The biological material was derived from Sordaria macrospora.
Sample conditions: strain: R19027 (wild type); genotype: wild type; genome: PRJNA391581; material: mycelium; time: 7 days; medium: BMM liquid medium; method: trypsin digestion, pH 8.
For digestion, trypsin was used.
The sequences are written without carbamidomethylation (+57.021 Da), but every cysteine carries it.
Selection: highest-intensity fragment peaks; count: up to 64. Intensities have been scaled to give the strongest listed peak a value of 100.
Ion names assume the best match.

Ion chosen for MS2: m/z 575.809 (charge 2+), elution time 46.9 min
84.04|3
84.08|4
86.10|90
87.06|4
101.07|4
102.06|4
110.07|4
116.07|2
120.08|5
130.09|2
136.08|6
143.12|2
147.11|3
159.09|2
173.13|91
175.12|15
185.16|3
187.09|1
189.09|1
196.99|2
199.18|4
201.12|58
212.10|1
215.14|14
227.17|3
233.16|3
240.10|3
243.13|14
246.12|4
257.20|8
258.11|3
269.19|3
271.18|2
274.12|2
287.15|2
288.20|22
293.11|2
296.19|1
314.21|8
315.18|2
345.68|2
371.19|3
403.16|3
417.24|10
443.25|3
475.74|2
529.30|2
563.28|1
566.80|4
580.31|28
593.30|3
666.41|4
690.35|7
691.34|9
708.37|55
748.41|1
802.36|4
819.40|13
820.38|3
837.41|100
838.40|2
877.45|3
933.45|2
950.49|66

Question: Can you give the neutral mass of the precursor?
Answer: That works out to 1149.603 Da: (m/z − 1.00728) × 2.

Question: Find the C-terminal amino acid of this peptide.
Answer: Arginine [R].

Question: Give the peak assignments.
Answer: y1 (175.12), y2 (288.20), y3 (417.24), y4 (580.31), y5 (708.37), y6 (837.41), y7 (950.49), b2 (201.12), b3 (314.21), b4 (443.25), y2-NH3 (271.18), y4-NH3 (563.28), y5-H2O (690.35), y5-NH3 (691.34), y5-H2O++ (345.68), y6-H2O (819.40), y6-NH3 (820.38), b3-H2O (296.19), a2 (173.13), parent-H2O++ (566.80), int(LI-CO) (199.18), int(IE-CO) (215.14), int(LI) (227.17), int(EQ-H2O) (240.10), int(IE) (243.13), int(EQ) (258.11), int(YE) (293.11), int(IEQ) (371.19), imm. E-H2O (84.04), imm. L/I (86.10), imm. Q (101.07), imm. E (102.06), imm. Y (136.08)

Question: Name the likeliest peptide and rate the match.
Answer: SLIEQYELR
Confidence in the match: near certain, 99%

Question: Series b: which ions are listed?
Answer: b2, b3 and b4.

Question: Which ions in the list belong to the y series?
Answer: y1, y2, y3, y4, y5, y6 and y7.

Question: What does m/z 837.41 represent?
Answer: The peak at m/z 837.41 belongs to y6, i.e. the last 6 residues (EQYELR), charge 1+.